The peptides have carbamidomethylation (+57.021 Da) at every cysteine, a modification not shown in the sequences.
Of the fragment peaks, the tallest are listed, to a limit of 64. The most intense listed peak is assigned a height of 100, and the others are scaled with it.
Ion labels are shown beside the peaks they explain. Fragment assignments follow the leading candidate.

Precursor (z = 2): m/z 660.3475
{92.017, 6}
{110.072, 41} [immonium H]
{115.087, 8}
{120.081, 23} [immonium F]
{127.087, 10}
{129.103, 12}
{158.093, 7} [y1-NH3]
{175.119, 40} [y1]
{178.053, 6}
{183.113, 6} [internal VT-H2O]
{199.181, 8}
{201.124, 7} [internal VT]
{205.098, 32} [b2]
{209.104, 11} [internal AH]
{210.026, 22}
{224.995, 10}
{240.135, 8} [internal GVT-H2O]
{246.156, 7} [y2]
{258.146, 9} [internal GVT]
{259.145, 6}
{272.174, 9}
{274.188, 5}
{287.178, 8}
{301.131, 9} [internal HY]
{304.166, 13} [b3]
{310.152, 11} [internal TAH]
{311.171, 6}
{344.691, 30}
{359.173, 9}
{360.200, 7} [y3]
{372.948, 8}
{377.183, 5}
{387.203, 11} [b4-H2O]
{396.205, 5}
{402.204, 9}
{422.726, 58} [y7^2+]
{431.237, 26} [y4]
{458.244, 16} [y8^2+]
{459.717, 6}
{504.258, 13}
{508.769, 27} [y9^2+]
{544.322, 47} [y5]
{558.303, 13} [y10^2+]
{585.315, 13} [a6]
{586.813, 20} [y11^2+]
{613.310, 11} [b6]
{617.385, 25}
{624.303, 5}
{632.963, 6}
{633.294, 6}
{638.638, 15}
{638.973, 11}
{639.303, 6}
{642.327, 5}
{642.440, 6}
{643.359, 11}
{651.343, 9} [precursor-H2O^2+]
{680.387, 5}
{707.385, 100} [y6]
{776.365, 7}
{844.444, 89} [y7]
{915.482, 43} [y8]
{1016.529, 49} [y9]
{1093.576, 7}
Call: FGVTAHYLANAR
Confidence in the match: 99%
Precursor error: +1.7 ppm | Cleavages seen: 11 of 11 | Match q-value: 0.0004 | Source protein: Glutamate synthase [NADPH] large chain (gltB, A0A0S4KWY8) | Organism: Candidatus Nitrospira | Neutral mass: 1318.680 Da | Residues whose order the peaks leave open: none

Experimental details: Organism: Candidatus Nitrospira inopinata. Cells lysed in urea/thiourea, reduced with DTT, alkylated with iodoacetamide, trypsin digested, desalted on C18 ZipTips; nanoLC-MS on Q Exactive HF, Orbitrap MS 350-1550 m/z at 120,000 resolution. Digest: trypsin. MS2 spectra: HCD, acquired on Q Exactive HF.